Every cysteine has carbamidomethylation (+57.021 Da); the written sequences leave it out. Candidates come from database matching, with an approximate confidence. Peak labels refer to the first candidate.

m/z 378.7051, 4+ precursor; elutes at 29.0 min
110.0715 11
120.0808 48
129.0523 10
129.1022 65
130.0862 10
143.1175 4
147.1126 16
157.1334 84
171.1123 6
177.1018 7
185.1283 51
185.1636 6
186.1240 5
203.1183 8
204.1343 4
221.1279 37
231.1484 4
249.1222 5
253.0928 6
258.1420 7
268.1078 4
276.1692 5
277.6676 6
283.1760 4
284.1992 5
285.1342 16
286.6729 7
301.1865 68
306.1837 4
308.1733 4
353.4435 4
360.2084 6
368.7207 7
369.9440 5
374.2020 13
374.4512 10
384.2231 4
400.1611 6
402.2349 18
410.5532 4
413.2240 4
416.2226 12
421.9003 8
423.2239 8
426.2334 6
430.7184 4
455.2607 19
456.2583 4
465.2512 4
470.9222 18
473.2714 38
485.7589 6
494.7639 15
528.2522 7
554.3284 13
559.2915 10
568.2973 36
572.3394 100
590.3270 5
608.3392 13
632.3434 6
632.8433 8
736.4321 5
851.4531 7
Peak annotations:
Imm-H 110.0715
Imm-F 120.0808
y1-H2O 129.1022
y1-NH3 130.0862
y1 147.1126
a2 221.1279
b2 249.1222
y2-H2O 258.1420
y11++++ 353.4435
y6-NH3++ 360.2084
y6++ 368.7207
parent-H2O++++ 374.2020
parent-NH3++++ 374.4512
int(FHD) 400.1611
y10+++ 421.9003
y3 423.2239
y7++ 426.2334
y11+++ 470.9222
y8-H2O++ 485.7589
y8++ 494.7639
int(KFHD) 528.2522
y9-H2O++ 559.2915
y9++ 568.2973
y5-H2O 590.3270
y5 608.3392
y10++ 632.3434
y10++ isotope 632.8433
y6 736.4321
y7 851.4531
Match: TFKFHDKGKFEK
Estimated confidence: 0.99
Monoisotopic mass: 1510.7932 Da; Precursor error: -1.3 ppm; Matched intensity: 42%; Bond coverage: 9 of 11; Species: Homo sapiens; Neutral mass: 1510.791 Da

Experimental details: Sample organism: Homo sapiens. Digestion protease: trypsin. Fragment ions were generated by HCD.